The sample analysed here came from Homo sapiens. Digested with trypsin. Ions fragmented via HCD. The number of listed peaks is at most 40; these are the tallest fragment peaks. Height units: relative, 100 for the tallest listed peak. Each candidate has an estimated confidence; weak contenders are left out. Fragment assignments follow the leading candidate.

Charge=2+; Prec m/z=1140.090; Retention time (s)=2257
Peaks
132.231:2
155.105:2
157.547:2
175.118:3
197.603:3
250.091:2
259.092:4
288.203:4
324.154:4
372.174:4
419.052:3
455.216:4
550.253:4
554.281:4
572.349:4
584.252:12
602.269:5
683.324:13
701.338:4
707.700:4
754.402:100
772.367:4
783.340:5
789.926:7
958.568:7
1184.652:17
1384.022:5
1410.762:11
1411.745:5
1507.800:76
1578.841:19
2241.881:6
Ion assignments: 175.12 y1 +R; 288.20 y2 +L; 958.57 y8; 1184.65 y10 +PE; 1410.76 y12 +PE; 1507.80 y13 +P; 754.40 y13^2; 1578.84 y14 +A; 789.93 y14^2; 259.09 b2 +EE; 372.17 b3 +L; 602.27 b5 +ET; 701.34 b6 +V; 772.37 b7 +A; 584.25 b5-18; 683.32 b6-18; 324.15 int. PPE; 550.25 int. PPEPE
First choice: EELETVAPPEPEPSHIHVLR (0.98)
Formula: C101H159N27O33 | Calculated monoisotopic mass: 2278.1594 Da | Intensity explained: 85% | Protein: Cilia- and flagella-associated protein 119 (CFAP119, A1A4V9) | Protein positions: 260-279